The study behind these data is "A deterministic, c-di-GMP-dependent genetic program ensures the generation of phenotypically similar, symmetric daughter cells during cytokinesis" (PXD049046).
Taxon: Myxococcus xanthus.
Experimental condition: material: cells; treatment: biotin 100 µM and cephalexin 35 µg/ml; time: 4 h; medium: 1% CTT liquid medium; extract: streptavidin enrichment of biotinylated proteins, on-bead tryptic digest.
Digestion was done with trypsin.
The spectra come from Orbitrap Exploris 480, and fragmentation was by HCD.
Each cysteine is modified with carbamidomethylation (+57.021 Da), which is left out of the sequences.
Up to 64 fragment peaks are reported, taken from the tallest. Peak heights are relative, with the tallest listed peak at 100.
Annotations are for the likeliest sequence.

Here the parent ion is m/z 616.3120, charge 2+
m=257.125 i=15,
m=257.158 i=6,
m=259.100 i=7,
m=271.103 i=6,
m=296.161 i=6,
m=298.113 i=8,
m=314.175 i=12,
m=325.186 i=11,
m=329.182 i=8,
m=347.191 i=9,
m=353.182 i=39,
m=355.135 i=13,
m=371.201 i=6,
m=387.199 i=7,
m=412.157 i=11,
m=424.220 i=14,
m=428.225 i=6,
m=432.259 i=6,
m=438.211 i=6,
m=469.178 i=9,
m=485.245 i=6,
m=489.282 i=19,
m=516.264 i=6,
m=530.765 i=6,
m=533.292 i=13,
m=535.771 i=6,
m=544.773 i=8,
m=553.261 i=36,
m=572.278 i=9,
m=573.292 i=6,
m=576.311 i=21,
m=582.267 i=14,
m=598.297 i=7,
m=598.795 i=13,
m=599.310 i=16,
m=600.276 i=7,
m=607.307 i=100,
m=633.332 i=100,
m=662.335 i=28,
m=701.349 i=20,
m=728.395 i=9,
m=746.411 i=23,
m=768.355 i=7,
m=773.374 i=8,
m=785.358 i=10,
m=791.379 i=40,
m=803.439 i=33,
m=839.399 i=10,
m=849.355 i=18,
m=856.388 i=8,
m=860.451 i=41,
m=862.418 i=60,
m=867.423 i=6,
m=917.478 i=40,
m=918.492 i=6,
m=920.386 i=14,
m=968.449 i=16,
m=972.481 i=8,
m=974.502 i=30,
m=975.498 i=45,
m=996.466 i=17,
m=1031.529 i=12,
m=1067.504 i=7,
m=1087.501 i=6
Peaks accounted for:
y3: 347.191
y5: 533.292
y6: 662.335
y7: 791.379
y8: 862.418
y9: 975.498
b2: 257.125
y3-H2O: 329.182
y5-NH3: 516.264
y7-H2O: 773.374
b3-NH3: 353.182
b4-NH3: 424.220
b5-NH3: 553.261
b7-H2O: 768.355
b8-H2O: 867.423
b9-H2O: 996.466
b10-H2O: 1067.504
p-H2O^2: 607.307
Suggested sequence: QQLAEESVEAK
Posterior probability: 99%
PTMs: none | Elemental formula: C51H86N14O21 | Calculated mass: 1230.6092 Da | Mass error: +0.2 ppm | Bond coverage: 6 of 10 | Source protein: Nucleoid-associated protein MXAN_1931 (MXAN_1931, Q1DAZ8) | Protein's organism: Myxococcus xanthus | Order taken from the database: S7-V8, E9-K11